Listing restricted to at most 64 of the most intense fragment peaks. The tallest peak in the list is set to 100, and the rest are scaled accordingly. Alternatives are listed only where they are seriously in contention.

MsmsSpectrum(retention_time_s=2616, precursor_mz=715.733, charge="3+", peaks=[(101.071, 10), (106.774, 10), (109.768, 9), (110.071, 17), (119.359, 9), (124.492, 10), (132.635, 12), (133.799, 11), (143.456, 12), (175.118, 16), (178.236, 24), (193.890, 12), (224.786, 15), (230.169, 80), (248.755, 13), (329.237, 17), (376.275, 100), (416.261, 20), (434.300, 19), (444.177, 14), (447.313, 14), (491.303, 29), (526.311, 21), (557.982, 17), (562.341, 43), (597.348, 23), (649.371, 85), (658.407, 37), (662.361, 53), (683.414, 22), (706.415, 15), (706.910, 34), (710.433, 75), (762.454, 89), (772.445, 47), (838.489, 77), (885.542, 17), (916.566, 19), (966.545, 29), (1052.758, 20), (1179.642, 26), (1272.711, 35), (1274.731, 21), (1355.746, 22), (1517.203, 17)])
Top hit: RQLQALQQSGSSVLSADK[TMT6plex] - 0.99
PTMs: a TMT 6/10/11-plex tag on K18
Formula: C87[13C]4H158N27[15N]O31
Calculated mass: 2144.1752 Da
Bond coverage: 10 of 17
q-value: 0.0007
Observed mass: 2144.177 Da
Order not shown by the fragments: R1-Q4, S9-V13
Fragment ions: 376.275 y1, 762.454 y5, 649.371 y4, 230.169 whole tag, 838.489 b7, 710.433 b6, 562.341 y3, 966.545 b8, 491.303 y2, 1179.642 y10, 597.348 b5, 526.311 b4, 101.071 immonium Q

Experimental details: Derived from Felis catus. Recorded for this sample: material: kidney cortex. For digestion, trypsin was used. Acquired on Orbitrap Fusion Lumos.